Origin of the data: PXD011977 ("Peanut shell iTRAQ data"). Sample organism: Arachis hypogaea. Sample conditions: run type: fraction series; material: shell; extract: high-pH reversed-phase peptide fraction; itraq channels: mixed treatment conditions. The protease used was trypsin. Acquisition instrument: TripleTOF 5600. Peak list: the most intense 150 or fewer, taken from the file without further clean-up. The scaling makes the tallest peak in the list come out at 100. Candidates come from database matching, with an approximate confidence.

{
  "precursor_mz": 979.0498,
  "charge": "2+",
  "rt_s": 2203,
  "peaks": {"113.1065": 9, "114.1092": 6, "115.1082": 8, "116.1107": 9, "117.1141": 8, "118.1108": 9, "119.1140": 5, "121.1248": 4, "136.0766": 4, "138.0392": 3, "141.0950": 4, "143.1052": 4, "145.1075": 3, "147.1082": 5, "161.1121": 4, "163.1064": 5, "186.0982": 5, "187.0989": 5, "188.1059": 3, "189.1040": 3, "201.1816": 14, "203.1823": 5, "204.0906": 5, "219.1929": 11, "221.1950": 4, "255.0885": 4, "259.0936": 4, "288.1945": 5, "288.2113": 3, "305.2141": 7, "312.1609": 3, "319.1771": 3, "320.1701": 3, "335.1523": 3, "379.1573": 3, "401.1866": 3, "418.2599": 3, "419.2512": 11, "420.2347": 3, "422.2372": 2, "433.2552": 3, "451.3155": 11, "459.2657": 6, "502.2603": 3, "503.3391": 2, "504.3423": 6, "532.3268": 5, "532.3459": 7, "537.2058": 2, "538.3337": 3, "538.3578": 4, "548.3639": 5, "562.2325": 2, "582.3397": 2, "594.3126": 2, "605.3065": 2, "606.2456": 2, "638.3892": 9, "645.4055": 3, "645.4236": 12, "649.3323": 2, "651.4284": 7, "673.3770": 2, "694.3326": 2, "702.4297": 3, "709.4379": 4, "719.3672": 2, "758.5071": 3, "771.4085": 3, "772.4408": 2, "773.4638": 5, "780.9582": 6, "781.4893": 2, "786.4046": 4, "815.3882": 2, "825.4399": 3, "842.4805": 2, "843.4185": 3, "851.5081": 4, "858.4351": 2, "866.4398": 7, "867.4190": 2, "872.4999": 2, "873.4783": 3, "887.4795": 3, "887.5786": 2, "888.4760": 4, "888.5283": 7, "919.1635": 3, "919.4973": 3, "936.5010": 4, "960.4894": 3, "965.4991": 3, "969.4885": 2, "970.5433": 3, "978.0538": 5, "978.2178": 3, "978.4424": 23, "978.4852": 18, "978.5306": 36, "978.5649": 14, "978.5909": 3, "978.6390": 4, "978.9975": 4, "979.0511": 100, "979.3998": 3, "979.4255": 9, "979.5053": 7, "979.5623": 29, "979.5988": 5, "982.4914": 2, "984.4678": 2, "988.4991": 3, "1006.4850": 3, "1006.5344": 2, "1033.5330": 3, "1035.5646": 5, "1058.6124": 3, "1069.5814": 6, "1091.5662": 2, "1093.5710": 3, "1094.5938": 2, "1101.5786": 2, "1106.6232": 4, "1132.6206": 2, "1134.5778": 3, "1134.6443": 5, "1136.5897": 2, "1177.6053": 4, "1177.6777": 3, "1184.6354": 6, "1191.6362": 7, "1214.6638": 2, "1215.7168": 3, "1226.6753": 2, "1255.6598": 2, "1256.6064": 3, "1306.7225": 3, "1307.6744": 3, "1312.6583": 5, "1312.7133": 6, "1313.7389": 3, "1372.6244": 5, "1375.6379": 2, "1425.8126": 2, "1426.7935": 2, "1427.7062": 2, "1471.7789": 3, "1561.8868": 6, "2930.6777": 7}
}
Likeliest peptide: [+304.2054]-NLLGADFAAELSK[+304.2054] - 99%
PTMs: an iTRAQ 8-plex tag on the N-terminus and an iTRAQ 8-plex tag on K13 | Theoretical neutral mass: 1956.1142 Da | Explained intensity: 19% | Bond coverage: 10 of 12 | Neutral mass: 1956.085 Da | Order taken from the database: D6-F7, A9-E10
Explained peaks: [(451.3155, "y1 +K[+304.2054]"), (538.3578, "y2 +S"), (651.4284, "y3 +L"), (851.5081, "y5 +AE"), (1184.6354, "y8 +DFA"), (1255.6598, "y9 +A"), (1312.7133, "y10 +G"), (1425.8126, "y11 +L"), (419.2512, "b1 +[+304.2054]-N"), (532.3459, "b2 +L"), (645.4236, "b3 +L"), (702.4297, "b4 +G"), (1035.5646, "b7 +ADF"), (1106.6232, "b8 +A"), (504.3423, "a2"), (970.5433, "precursor-NH3²⁺"), (305.2141, "whole tag"), (113.1065, "reporter ion"), (114.1092, "reporter ion"), (115.1082, "reporter ion"), (116.1107, "reporter ion"), (117.1141, "reporter ion"), (118.1108, "reporter ion"), (119.1140, "reporter ion")]